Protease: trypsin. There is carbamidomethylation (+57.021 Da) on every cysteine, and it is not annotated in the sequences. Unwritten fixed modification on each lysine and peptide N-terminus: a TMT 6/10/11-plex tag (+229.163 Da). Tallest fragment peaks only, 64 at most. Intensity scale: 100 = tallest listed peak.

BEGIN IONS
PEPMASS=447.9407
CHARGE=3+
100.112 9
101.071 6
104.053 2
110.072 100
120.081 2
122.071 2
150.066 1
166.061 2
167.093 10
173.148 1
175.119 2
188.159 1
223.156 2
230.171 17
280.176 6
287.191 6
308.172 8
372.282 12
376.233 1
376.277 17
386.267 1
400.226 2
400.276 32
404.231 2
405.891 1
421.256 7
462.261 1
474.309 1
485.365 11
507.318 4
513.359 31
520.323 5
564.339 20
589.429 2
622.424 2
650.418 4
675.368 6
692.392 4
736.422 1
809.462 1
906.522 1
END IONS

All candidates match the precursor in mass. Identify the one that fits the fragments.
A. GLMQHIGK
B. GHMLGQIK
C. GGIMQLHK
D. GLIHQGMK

Chosen: D (GLIHQGMK).

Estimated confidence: firm
What each peak is:
m/z 110.072: imm H
m/z 400.276: b2
m/z 513.359: b3
m/z 564.339: y3
m/z 376.277: y1
m/z 230.171: intact tag
m/z 372.282: a2
m/z 485.365: a3
m/z 101.071: imm Q
m/z 675.368: y4-NH3
m/z 287.191: b1
m/z 692.392: y4
m/z 507.318: y2
m/z 650.418: b4
m/z 622.424: a4
m/z 104.053: imm M